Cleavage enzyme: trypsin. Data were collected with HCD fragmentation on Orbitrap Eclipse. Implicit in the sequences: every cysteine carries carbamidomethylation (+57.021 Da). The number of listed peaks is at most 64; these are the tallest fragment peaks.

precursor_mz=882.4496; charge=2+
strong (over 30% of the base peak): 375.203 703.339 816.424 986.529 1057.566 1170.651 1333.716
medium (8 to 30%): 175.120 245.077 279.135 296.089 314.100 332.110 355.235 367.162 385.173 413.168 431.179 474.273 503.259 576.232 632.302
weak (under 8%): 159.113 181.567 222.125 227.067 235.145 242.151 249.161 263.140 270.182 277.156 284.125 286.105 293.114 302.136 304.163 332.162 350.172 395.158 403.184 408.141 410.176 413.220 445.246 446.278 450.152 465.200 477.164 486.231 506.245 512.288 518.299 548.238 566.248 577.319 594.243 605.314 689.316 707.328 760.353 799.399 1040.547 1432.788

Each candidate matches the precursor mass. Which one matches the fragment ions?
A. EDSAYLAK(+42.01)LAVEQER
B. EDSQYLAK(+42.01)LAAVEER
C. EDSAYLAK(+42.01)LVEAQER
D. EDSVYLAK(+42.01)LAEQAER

Option D.

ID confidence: very high
Peak annotations:
175.12	y1
227.07	b2-H2O
235.15	int. VY-CO
242.15	int. AK(+42.01)
245.08	b2
249.16	int. YL-CO
263.14	int. VY
277.16	int. YL
284.13	int. DSV-H2O
302.14	int. DSV
304.16	y2
314.10	b3-H2O
332.11	b3
332.16	int. SVY-H2O
350.17	int. SVY
355.24	int. LAK(+42.01)
375.20	y3
403.18	a4
413.17	b4-H2O
431.18	b4
465.20	int. DSVY
486.23	y4-NH3
503.26	y4
518.30	int. YLAK(+42.01)
566.25	a5
576.23	b5-H2O
577.32	y10-NH3++
594.24	b5
632.30	y5
689.32	b6-H2O
703.34	y6
707.33	b6
760.35	b7-H2O
799.40	y7-NH3
816.42	y7
986.53	y8
1040.55	y9-NH3
1057.57	y9
1170.65	y10
1333.72	y11
1432.79	y12